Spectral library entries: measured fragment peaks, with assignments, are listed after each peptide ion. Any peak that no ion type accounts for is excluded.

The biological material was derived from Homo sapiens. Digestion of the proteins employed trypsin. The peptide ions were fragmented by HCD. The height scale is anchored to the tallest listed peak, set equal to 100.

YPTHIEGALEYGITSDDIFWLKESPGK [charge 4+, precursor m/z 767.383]
x=110.072 y=18 imm H
x=120.081 y=13 imm F
x=129.102 y=19 y1-H2O
x=136.076 y=100 imm Y
x=143.118 y=15 int GI-CO
x=159.092 y=19 imm W
x=171.113 y=10 int GI
x=201.123 y=8 int DI-CO
x=215.138 y=9 int IT
x=229.118 y=7 int DI
x=243.134 y=8 int IE
x=272.161 y=7 int GIT
x=301.186 y=40 y3
x=318.092 y=8 int SDD
x=388.219 y=23 y4
x=419.142 y=15 int TSDD
x=517.258 y=19 y5
x=546.297 y=8 y9++
x=556.275 y=12 b10++
x=602.837 y=9 y10++
x=612.313 y=10 b5
x=645.358 y=32 y6
x=717.866 y=9 y12++
x=758.440 y=25 y7
x=761.383 y=30 y13++
x=811.904 y=74 y14++
x=841.414 y=8 a8
x=868.446 y=18 y15++
x=869.415 y=59 b8
x=888.448 y=8 y16-NH3++
x=896.958 y=39 y16++
x=944.515 y=29 y8
x=978.485 y=19 y17++
x=982.495 y=43 b9
x=1091.588 y=41 y9
x=1111.540 y=66 b10
x=1204.665 y=8 y10
x=1205.667 y=9 y10 13C
x=1331.630 y=25 b12
x=1622.807 y=8 y14
P(correct): 99%

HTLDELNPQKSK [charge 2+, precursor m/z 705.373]
x=110.072 y=38 imm H
x=129.102 y=17 y1-H2O
x=130.087 y=2 y1-NH3
x=147.113 y=3 y1
x=211.119 y=4 a2
x=216.134 y=2 y2-H2O
x=221.103 y=1 b2-H2O
x=226.119 y=7 int PQ
x=234.145 y=13 y2
x=239.114 y=40 b2
x=340.161 y=4 int NPQ
x=352.201 y=2 b3
x=354.214 y=10 int PQK
x=362.239 y=6 y3
x=449.218 y=3 b4-H2O
x=467.226 y=8 b4
x=578.261 y=2 b5-H2O
x=587.355 y=19 y5
x=596.270 y=7 b5
x=623.316 y=4 b11-H2O++
x=632.327 y=6 b11++
x=636.844 y=12 y11++
x=684.369 y=1 y6-NH3
x=691.340 y=3 b6-H2O
x=696.368 y=100 precursor-H2O++
x=709.355 y=8 b6
x=805.386 y=8 b7-H2O
x=814.477 y=5 y7
x=823.393 y=18 b7
x=943.525 y=8 y8
x=1030.501 y=3 b9-H2O
x=1048.496 y=8 b9
x=1058.545 y=12 y9
x=1153.618 y=2 y10-H2O
x=1171.635 y=32 y10
x=1176.615 y=4 b10
x=1272.678 y=14 y11
P(correct): 99%

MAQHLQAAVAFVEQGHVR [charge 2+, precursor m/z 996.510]
x=120.081 y=7 imm F
x=175.119 y=33 y1
x=223.155 y=5 int HL-CO
x=251.152 y=20 int HL
x=331.142 y=7 b3
x=379.210 y=6 int QHL
x=440.206 y=34 a4
x=468.204 y=44 b4
x=468.261 y=7 y4
x=553.292 y=29 a5
x=581.283 y=45 b5
x=596.327 y=13 y5
x=709.342 y=36 b6
x=725.375 y=12 y6
x=780.383 y=39 b7
x=824.430 y=10 y7
x=831.438 y=35 y15++
x=851.424 y=11 b8
x=950.481 y=9 b9
x=971.503 y=24 y8
x=987.996 y=13 precursor-NH3++
x=1021.515 y=9 b10
x=1042.549 y=41 y9
x=1141.605 y=32 y10
x=1195.612 y=13 y11-NH3
x=1212.639 y=69 y11
x=1283.693 y=70 y12
x=1394.727 y=21 y13-NH3
x=1411.745 y=100 y13
x=1524.815 y=51 y14
P(correct): 99%

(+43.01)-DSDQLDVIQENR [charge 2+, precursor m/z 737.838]
x=101.071 y=27 imm Q
x=102.055 y=29 imm E
x=131.046 y=6 a1
x=159.040 y=25 b1
x=175.119 y=34 y1
x=201.123 y=26 int LD-CO
x=203.066 y=31 int SD
x=229.118 y=8 int LD
x=244.093 y=30 int DQ
x=289.161 y=40 y2
x=331.124 y=9 int SDQ
x=343.088 y=38 b3-H2O
x=357.177 y=7 int DQL
x=361.099 y=9 b3
x=401.177 y=6 y3-NH3
x=418.204 y=29 y3
x=489.158 y=11 b4
x=529.239 y=8 y4-NH3
x=546.261 y=56 y4
x=602.241 y=10 b5
x=659.347 y=51 y5
x=758.417 y=55 y6
x=873.443 y=100 y7
x=986.527 y=60 y8
P(correct): 90%

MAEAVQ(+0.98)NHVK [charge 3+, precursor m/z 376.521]
x=110.071 y=10 imm H
x=129.102 y=11 y1-H2O
x=130.086 y=20 y1-NH3
x=143.118 y=26 int AV-CO
x=147.113 y=26 y1
x=171.113 y=5 int AV
x=173.092 y=80 int AE-CO
x=175.090 y=70 a2
x=183.077 y=6 int AE-H2O
x=201.087 y=100 int AE
x=203.084 y=31 b2
x=237.134 y=11 int HV
x=246.181 y=19 y2
x=252.109 y=6 int NH
x=272.124 y=46 int AEA
x=332.128 y=12 b3
x=351.177 y=13 int NHV
x=363.203 y=15 y6++
x=381.152 y=17 int Q(+0.98)NH
x=383.238 y=26 y3
x=398.719 y=25 y7++
x=454.234 y=51 y8-H2O++
x=480.223 y=14 int VQ(+0.98)NH
x=497.283 y=30 y4
x=498.759 y=10 y9++
x=609.305 y=19 y5-NH3
x=626.326 y=81 y5
x=708.364 y=6 y6-NH3
x=725.393 y=53 y6
x=779.411 y=5 y7-NH3
x=796.430 y=66 y7
P(correct): 95%